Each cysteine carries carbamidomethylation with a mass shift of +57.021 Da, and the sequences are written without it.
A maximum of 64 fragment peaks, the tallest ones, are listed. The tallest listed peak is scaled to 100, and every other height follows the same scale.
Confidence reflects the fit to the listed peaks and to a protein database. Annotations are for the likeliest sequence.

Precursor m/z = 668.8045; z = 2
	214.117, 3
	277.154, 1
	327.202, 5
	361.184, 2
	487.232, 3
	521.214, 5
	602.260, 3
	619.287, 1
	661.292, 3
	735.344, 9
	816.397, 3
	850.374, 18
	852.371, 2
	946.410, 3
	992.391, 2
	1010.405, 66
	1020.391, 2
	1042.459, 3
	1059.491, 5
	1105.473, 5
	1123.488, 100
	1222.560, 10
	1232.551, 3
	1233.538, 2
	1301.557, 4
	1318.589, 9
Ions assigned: 361.184 -> y3 +EGR, 521.214 -> y4 +C, 735.344 -> y5 +K[hydroxyisobutyryl], 850.374 -> y6 +D, 1010.405 -> y7 +C, 1123.488 -> y8 +I, 1222.560 -> y9 +V, 214.117 -> b2 +NV, 327.202 -> b3 +I, 487.232 -> b4 +C, 602.260 -> b5 +D, 816.397 -> b6 +K[hydroxyisobutyryl], 1105.473 -> b8 +CE, 992.391 -> y7-H2O
Suggested sequence: NVICDK[hydroxyisobutyryl]CEGR (fairly confident, 90%)
Elemental formula: C52H89N17O20S2 | Monoisotopic mass: 1335.5911 Da | Cleavages seen: 8 of 9 | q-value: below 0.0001 | Organism: Mus musculus | Order taken from the database: G9-R10

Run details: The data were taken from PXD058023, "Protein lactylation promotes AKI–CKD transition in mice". The sample under study is from Mus musculus. Experimental condition: material: kidney. Digested with trypsin. Acquired on timsTOF Pro. Multiply charged fragments may be listed at their singly charged m/z, since the data were charge-deconvoluted.